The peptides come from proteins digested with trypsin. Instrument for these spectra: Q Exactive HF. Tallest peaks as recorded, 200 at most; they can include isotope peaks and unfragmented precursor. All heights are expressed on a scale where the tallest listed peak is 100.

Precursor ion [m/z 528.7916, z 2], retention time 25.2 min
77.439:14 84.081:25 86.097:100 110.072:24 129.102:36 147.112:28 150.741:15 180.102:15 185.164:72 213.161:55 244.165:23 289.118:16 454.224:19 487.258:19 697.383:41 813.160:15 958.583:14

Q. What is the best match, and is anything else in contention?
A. VIM[Oxidation]PLENPK (confidence 99%)

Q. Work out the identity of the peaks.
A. y1+ = 147.112; y2+ = 244.165; y4+ = 487.258; y6+ = 697.383; b2+ = 213.161; y1-H2O+ = 129.102; a2+ = 185.164; imm(K-NH3) = 84.081; imm(L/I) = 86.097

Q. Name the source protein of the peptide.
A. Dihydroxy-acid dehydratase (ilvD, Q04I44, Streptococcus pneumoniae), residues 367 to 375.

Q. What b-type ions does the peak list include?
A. b2.

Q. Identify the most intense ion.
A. The ion imm(L/I) gives the peak at m/z 86.097; it corresponds to the immonium ion of leucine or isoleucine.